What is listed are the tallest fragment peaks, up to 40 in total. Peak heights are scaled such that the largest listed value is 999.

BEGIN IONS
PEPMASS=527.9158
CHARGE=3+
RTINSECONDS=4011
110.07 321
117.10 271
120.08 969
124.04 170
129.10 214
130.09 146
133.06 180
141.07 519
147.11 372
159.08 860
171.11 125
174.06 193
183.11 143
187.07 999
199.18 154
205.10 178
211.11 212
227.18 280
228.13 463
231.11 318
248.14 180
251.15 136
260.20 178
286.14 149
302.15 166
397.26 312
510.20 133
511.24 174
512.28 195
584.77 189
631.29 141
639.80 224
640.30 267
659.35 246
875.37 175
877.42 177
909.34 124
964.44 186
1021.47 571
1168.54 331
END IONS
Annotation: 110.07 is imm. H | 120.08 is imm. F | 129.10 is y1-H2O | 130.09 is y1-NH3 | 147.11 is y1 | 159.08 is a2 | 187.07 is b2 | 205.10 is internal FG | 228.13 is internal VQ | 251.15 is internal HI | 260.20 is y2 | 286.14 is b3 | 397.26 is y3 | 510.20 is internal FGSW[Dioxidation] | 511.24 is y8++ | 512.28 is y4 | 584.77 is y9++ | 639.80 is y10-H2O++ | 640.30 is y10-NH3++ | 659.35 is y5 | 877.42 is y6 | 964.44 is y7 | 1021.47 is y8 | 1168.54 is y9
Possible peptides:
- GEVQFGSW[Dioxidation]FDHIK | high
Modified residues: dioxidation on W8
Elemental formula: C73H100N18O22
Theoretical neutral mass: 1580.7260 Da
Precursor mass error: -0.2 ppm
Bonds covered: 11 of 12
Taxon: Homo sapiens
Neutral mass: 1580.726 Da
Order taken from the database: G1-E2

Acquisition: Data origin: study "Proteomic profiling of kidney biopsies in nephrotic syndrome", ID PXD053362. The sample originates from Homo sapiens. Conditions of this sample: material: laser-microdissected kidney biopsy tissue (FFPE); clinical group: idiopathic nephrotic syndrome. Digestion: trypsin. The instrument was Orbitrap Exploris 480, and the fragmentation method was HCD.